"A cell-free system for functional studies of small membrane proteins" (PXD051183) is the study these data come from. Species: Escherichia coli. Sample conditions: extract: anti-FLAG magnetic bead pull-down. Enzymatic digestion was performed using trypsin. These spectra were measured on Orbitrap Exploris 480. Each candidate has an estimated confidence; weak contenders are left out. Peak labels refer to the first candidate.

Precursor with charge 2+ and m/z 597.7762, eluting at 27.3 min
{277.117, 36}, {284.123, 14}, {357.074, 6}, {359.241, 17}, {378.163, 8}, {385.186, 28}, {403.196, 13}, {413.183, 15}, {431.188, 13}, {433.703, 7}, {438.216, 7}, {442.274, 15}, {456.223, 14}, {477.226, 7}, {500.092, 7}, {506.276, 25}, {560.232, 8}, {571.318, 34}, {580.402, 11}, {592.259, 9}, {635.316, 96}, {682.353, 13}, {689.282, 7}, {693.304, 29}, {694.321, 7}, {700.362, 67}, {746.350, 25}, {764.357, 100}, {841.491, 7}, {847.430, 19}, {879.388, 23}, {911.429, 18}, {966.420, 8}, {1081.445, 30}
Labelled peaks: y3 +IAR 359.241; y4 +M[+15.9949] 506.276; y5 +E 635.316; y6 +E 764.357; y7 +F 911.429; y7²⁺ 456.223; b3 +[-17.0265]-QAT 284.123; b4 +F 431.188; b5 +E 560.232; b6 +E 689.282; y4-CH4SO 442.274; y5-CH4SO 571.318; y6-CH4SO 700.362; y6-H2O 746.350; y7-CH4SO 847.430; b4-H2O 413.183; a4 403.196; int. FE 277.117; int. TFE 378.163
Ranked matches:
  [-17.0265]-QATFEEM[+15.9949]IAR (99%)
Calculated mass: 1193.5387 Da
Cleavages seen: 5 of 9
Order not fixed by the main ion series: Q1-T3, I8-R10